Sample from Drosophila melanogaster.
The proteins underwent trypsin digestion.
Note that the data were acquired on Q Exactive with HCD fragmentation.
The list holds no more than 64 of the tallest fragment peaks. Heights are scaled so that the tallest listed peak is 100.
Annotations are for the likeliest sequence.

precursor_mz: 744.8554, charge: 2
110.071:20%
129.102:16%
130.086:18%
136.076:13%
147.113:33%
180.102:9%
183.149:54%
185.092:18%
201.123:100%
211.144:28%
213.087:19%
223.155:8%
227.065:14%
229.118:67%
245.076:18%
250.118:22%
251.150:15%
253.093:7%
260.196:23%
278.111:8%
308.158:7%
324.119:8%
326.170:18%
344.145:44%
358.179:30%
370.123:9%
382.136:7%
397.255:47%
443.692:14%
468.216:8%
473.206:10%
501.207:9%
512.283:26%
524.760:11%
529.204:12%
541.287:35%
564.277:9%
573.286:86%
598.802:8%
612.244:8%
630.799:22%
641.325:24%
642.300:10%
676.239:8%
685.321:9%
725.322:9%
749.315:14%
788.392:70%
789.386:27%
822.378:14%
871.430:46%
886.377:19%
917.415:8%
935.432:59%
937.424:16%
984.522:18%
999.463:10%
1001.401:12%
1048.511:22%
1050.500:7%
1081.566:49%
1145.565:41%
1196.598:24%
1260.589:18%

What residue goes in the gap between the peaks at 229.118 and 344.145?
The gap comes to 115.027. The residue that fits is aspartate (D), residue mass 115.027.

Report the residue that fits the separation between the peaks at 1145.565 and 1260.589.
The match is aspartate (D): gap 115.024, residue mass 115.027.

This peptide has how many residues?
It has 12 residues.

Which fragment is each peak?
147.113 -> y1 +K; 260.196 -> y2 +I; 397.255 -> y3 +H; 512.283 -> y4 +D; 641.325 -> y5 +E; 788.392 -> y6 +F; 935.432 -> y7 +M[Oxidation]; 468.216 -> y7(2+); 1048.511 -> y8 +L; 524.760 -> y8(2+); 1145.565 -> y9 +P; 573.286 -> y9(2+); 1260.589 -> y10 +D; 630.799 -> y10(2+); 229.118 -> b2 +VE; 344.145 -> b3 +D; 129.102 -> y1-H2O; 130.086 -> y1-NH3; 871.430 -> y7-CH4SO; 917.415 -> y7-H2O; 1081.566 -> y9-CH4SO; 541.287 -> y9-CH4SO(2+); 564.277 -> y9-H2O(2+); 1196.598 -> y10-CH4SO; 598.802 -> y10-CH4SO(2+); 201.123 -> a2; 183.149 -> int(PL-CO); 185.092 -> int(DP-CO); 211.144 -> int(PL); 213.087 -> int(DP); 223.155 -> int(HI-CO); 227.065 -> int(ED-H2O); 245.076 -> int(ED); 251.150 -> int(HI); 253.093 -> int(DH); 326.170 -> int(DPL); 358.179 -> int(PLM[Oxidation]); 382.136 -> int(EDH); 473.206 -> int(DPLM[Oxidation]); 529.204 -> int(FEDH); 749.315 -> int(PLM[Oxidation]FED); 110.071 -> Imm-H

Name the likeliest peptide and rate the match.
  VEDPLM[Oxidation]FEDHIK, probability 0.99